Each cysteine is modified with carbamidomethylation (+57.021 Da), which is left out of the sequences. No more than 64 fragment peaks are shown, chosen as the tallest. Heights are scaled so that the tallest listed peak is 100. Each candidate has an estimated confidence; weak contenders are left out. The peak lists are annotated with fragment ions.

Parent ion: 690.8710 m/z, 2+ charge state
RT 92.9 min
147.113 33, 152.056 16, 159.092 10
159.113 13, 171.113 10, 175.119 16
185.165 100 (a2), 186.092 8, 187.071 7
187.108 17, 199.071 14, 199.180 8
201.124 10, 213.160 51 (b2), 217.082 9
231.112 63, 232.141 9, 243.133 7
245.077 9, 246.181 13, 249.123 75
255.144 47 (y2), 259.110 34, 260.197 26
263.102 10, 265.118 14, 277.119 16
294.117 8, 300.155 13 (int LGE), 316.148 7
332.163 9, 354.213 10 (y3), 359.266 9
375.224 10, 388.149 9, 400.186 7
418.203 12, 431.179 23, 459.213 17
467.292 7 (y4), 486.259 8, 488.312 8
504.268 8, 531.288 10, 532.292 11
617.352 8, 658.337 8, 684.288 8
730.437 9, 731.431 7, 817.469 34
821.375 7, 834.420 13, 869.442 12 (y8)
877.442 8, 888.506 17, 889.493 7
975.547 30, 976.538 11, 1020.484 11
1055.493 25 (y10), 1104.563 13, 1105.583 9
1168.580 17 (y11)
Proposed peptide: VILGEDEGTLVHV
Probability correct: 99%
Modified residues: none; Formula: C61H101N15O21; Calculated mass: 1379.7296 Da; Precursor error: -1.6 ppm; Share of listed intensity explained: 26%; Bond coverage: 6 of 12; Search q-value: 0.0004; Protein match: Uridylate kinase (pyrH, Q1LNF6); Residues: 224-236; Protein's organism: Cupriavidus metallidurans

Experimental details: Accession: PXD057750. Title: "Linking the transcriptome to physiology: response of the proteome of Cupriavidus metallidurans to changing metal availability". Species sampled: Cupriavidus metallidurans CH34. Sample conditions: medium: Tris-buffered mineral salt medium with sodium gluconate. Protein cleavage by trypsin. MS instrument: Orbitrap Exploris 480 | fragmentation: HCD.